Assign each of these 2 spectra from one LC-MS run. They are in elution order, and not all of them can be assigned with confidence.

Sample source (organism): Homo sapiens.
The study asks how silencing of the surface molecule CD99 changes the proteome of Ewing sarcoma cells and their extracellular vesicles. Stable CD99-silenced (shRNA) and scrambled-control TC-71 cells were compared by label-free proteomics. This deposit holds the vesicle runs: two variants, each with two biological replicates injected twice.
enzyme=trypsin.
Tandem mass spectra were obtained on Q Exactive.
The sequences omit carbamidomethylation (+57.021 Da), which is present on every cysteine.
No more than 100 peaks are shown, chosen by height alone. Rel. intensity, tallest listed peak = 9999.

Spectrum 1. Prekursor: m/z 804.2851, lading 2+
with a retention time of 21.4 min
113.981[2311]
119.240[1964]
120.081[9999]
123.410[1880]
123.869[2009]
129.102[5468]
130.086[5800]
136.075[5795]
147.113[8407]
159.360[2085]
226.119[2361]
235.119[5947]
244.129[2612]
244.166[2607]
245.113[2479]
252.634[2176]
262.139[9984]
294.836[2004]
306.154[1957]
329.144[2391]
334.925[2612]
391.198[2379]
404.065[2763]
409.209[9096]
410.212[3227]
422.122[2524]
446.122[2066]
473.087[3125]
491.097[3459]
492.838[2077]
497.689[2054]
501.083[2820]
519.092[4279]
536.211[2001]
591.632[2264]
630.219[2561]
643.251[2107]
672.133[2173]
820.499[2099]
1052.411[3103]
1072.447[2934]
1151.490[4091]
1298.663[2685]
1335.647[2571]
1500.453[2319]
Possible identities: no reliable match
Measured neutral mass: 1606.556 Da

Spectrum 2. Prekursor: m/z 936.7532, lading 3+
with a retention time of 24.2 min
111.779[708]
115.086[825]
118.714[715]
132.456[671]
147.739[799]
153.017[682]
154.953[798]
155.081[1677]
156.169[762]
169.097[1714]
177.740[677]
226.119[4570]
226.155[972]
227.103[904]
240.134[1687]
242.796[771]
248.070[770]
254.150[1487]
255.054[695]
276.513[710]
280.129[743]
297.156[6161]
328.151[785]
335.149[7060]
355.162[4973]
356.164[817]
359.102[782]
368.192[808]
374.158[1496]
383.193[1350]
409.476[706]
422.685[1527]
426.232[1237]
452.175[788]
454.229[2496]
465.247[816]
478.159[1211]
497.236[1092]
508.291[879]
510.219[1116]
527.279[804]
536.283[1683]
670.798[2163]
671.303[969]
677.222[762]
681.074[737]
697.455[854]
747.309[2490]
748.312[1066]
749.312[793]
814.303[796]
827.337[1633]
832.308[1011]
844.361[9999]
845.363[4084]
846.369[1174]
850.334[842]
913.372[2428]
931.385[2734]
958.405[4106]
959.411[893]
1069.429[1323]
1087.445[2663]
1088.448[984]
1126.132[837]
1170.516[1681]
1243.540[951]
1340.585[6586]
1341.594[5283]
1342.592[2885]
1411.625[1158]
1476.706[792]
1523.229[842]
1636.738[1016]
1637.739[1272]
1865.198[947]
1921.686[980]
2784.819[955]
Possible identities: no confident match
Measured neutral mass: 2807.238 Da